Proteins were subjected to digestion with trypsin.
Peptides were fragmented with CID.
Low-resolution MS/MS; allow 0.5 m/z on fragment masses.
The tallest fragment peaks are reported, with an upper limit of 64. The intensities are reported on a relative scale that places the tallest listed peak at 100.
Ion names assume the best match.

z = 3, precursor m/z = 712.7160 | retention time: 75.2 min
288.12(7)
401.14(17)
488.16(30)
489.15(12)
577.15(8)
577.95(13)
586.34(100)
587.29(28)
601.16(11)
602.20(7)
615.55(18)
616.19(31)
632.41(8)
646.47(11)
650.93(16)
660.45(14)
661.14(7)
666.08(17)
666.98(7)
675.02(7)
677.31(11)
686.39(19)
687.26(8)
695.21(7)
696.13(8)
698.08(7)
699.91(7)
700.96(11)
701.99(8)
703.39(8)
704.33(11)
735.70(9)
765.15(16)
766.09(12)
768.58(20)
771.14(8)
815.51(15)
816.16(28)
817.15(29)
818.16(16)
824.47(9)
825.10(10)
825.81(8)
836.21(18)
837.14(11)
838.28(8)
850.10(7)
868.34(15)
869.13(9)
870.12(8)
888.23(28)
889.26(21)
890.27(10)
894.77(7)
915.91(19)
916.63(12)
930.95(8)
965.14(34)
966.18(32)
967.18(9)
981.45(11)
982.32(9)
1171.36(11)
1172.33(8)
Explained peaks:
| m/z | ion |
|---|---|
| 288.12 | y2 |
| 401.14 | y3 |
| 488.16 | y4 |
| 601.16 | y5 |
| 888.23 | y8 |
| 1171.36 | y11 |
| 586.34 | y11^2 |
| 650.93 | y12^2 |
| 686.39 | y13^2 |
| 735.70 | y14^2 |
| 930.95 | y17^2 |
| 666.08 | b5 |
| 765.15 | b6 |
| 836.21 | b7 |
| 965.14 | b8 |
| 660.45 | b12^2 |
| 768.58 | b14^2 |
| 825.10 | b15^2 |
| 868.34 | b16^2 |
| 981.45 | b18^2 |
| 915.91 | b17-18^2 |
| 616.19 | b11-18^2 or b11-17^2 |
| 817.15 | y7 or y15^2 |
| 489.15 | y4+i |
| 666.98 | b5+i |
| 837.14 | b7+i |
| 1172.33 | y11+i |
ID: FQQVYVAEPSVADTISILR - 99%
Mods: none | Formula: C97H154N24O30 | Monoisotopic mass: 2135.1263 Da | Backbone bonds with an ion: 12 of 18 | Precursor neutral mass: 2135.126 Da